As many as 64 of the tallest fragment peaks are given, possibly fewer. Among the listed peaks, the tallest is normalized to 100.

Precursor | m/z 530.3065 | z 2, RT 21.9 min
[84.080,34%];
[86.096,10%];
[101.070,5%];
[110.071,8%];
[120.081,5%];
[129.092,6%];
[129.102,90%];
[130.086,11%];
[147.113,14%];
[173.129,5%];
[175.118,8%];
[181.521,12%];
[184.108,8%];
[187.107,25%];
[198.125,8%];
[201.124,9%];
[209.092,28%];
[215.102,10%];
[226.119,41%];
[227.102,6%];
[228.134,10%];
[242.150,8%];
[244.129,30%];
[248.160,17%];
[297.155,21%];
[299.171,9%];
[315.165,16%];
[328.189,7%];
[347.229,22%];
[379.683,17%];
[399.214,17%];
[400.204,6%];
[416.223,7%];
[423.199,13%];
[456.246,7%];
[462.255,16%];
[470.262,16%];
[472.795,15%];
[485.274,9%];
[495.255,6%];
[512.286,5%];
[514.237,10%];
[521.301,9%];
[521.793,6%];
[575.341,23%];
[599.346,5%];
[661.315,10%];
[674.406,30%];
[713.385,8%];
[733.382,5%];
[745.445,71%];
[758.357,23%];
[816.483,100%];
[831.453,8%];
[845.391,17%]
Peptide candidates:
* DKAAVIDVTK (secure)
Mods: none
Molecular formula: C46H82N12O16
Share of listed intensity explained: 70%
Bonds covered: 9 of 9
Protein match: Ribosomal protein RPL27A (RPL27A, A0A125YTM2)
Position in protein: 95-104
Organism: Toxoplasma gondii
Order not shown by the fragments: none
Fragment matches:
84.080,K-NH3 immonium
86.096,L/I immonium
129.102,y_1-H2O
130.086,y_1-NH3
147.113,y_1
173.129,int. VT-CO
187.107,int. DV-CO
201.124,int. VT
215.102,int. DV
226.119,b_2-H2O
227.102,b_2-NH3
242.150,int. AAV
244.129,b_2
248.160,y_2
297.155,b_3-H2O
315.165,b_3
328.189,int. VID
347.229,y_3
462.255,y_4
472.795,y_9 2+
485.274,b_5
521.301,parent-H2O 2+
521.793,parent-NH3 2+
575.341,y_5
674.406,y_6
713.385,b_7
745.445,y_7
816.483,y_8

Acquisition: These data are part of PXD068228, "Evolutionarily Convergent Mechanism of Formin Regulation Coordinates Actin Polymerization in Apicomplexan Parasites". The sample was sourced from Toxoplasma gondii ME49. Bead-bound proteins boiled in reducing buffer, partly separated on 12% Bis-Tris gel, Coomassie-stained, excised, reduced, alkylated, trypsin-digested in gel; 2 h C18 nanoLC on Orbitrap Eclipse, data-dependent HCD MS2. Conditions of this sample: strain: ME49; extract: in-gel tryptic digest. Proteolytic enzyme: trypsin. MS used: Orbitrap Eclipse.